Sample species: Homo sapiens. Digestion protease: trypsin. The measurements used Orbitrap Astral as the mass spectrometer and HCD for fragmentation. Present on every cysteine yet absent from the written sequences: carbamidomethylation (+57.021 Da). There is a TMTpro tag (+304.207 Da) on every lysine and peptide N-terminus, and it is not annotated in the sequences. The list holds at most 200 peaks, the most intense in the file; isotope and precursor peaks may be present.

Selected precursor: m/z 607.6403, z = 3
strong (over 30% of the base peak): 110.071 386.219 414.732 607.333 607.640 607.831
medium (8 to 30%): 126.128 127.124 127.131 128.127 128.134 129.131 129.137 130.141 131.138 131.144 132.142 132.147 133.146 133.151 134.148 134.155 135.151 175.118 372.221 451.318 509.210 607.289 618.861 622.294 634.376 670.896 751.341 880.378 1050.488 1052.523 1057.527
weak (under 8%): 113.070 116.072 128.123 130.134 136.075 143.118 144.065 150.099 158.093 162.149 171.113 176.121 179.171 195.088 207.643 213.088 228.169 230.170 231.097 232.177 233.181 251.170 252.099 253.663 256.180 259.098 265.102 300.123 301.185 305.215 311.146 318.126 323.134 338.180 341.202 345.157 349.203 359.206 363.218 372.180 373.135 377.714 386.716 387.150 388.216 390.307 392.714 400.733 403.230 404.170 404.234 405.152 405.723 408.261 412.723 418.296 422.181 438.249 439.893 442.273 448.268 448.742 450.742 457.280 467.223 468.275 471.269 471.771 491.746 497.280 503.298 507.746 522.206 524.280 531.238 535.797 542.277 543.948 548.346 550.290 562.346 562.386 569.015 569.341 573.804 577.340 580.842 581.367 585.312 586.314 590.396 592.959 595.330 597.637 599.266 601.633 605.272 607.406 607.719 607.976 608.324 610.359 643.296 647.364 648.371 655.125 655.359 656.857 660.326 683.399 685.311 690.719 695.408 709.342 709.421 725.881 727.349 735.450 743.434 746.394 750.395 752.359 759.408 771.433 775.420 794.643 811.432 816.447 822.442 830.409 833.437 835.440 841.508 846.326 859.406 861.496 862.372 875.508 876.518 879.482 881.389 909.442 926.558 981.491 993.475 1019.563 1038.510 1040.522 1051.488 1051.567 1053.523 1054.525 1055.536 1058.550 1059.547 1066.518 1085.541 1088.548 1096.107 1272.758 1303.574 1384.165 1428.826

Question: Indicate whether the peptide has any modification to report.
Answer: No, none.

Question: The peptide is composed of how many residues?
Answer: Its length is 13 residues.

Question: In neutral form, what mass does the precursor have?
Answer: Subtract 1.00728 from the m/z and multiply the result by 3: 1819.899 Da.

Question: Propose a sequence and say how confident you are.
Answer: LTDHGLEEISSCR
Estimated probability: 99%

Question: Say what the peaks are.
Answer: 110.071 [imm H] | 126.128 [tag reporter] | 127.124 [tag reporter] | 127.131 [tag reporter] | 128.123 [tag reporter] | 128.127 [tag reporter] | 128.134 [tag reporter] | 129.131 [tag reporter] | 129.137 [tag reporter] | 130.134 [tag reporter] | 130.141 [tag reporter] | 131.138 [tag reporter] | 131.144 [tag reporter] | 132.142 [tag reporter] | 132.147 [tag reporter] | 133.146 [tag reporter] | 133.151 [tag reporter] | 134.148 [tag reporter] | 134.155 [tag reporter] | 135.151 [tag reporter] | 143.118 [GL-CO internal] | 158.093 [y1-NH3] | 171.113 [GL internal] | 175.118 [y1] | 176.121 [y1 13C] | 195.088 [HG internal] | 305.215 [whole tag] | 318.126 [y2-NH3] | 386.219 [b4(2+)] | 390.307 [a1] | 404.170 [y3-H2O] | 405.152 [y3-NH3] | 405.723 [b5-H2O(2+)] | 414.732 [b5(2+)] | 418.296 [b1] | 422.181 [y3] | 471.269 [b6(2+)] | 509.210 [y4] | 535.797 [b7(2+)] | 601.633 [p-H2O(3+)] | 605.272 [y5-NH3] | 607.640 [p(3+)] | 607.976 [p(3+) 13C] | 622.294 [y5] | 634.376 [b3] | 656.857 [b9(2+)] | 743.434 [a4] | 751.341 [y6] | 771.433 [b4] | 862.372 [y7-H2O] | 880.378 [y7] | 993.475 [y8] | 1050.488 [y9] | 1051.488 [y9 13C]

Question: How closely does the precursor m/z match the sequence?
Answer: The expected m/z is 607.6426, making the error -3.7 ppm.

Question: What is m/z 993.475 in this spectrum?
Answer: The ion y8 accounts for m/z 993.475: the last 8 residues (LEEISSCR), charge 1+.

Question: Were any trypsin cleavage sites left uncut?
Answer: It has none.